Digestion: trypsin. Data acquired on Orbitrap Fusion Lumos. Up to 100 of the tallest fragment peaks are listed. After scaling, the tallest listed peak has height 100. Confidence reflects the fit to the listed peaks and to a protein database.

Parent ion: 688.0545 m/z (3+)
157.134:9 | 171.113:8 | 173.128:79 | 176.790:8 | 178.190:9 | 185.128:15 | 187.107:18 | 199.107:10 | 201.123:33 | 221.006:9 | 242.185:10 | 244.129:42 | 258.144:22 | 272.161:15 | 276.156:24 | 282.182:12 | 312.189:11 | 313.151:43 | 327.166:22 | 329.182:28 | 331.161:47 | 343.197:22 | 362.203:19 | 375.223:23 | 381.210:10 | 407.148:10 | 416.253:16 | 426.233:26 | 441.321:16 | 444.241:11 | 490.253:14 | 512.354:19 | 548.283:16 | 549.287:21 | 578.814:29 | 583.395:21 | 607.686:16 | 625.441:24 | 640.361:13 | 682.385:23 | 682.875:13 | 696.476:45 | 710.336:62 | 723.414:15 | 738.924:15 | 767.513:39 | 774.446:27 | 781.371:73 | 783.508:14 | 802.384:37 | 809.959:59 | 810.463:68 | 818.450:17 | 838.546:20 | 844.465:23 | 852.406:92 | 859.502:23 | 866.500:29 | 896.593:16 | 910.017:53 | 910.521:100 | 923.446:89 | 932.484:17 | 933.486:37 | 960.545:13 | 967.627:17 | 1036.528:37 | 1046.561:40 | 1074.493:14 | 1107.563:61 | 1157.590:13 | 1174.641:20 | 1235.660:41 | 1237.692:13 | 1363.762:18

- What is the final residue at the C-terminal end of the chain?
  Lysine, i.e. K.

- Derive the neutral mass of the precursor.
  The value is 2061.142 Da, the product of (m/z − 1.00728) and 3.

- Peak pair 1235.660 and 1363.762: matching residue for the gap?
  The observed gap, 128.102, agrees with the residue mass of lysine (K), 128.095.

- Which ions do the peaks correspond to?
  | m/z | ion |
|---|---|
| 276.156 | y2 +EK |
| 375.223 | y3 +V |
| 490.253 | y4 +D |
| 327.166 | y5 2+ +Y |
| 710.336 | y6 +G |
| 781.371 | y7 +A |
| 852.406 | y8 +A |
| 923.446 | y9 +A |
| 1036.528 | y10 +L |
| 1107.563 | y11 +A |
| 1235.660 | y12 +K |
| 1363.762 | y13 +K |
| 682.385 | y13 2+ |
| 738.924 | y14 2+ +L |
| 774.446 | y15 2+ +A |
| 809.959 | y16 2+ +A |
| 866.500 | y17 2+ +L |
| 910.017 | y18 2+ +S |
| 244.129 | b3 +SGV |
| 331.161 | b4 +S |
| 444.241 | b5 +L |
| 844.465 | b18 2+ |
| 258.144 | y2-H2O |
| 313.151 | b4-H2O |
| 426.233 | b5-H2O |
| 810.463 | b9-NH3 |
| 157.134 | int LA-CO |
| 185.128 | int LA |
| 187.107 | int VS |
| 242.185 | int LK |
| 272.161 | int SLA |
| 343.197 | int SLAA |
| 441.321 | int ALKK |
| 910.521 | y18 2+ isotope |

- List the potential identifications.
  SGVSLAALKKALAAAGYDVEK
Confidence: almost certain
Apparently also in the isolation window: SIQLDGLVWGASK/2 at m/z 687.37, with b2 201.123, b3 329.182, y4 362.203, y5 548.283, y9 932.484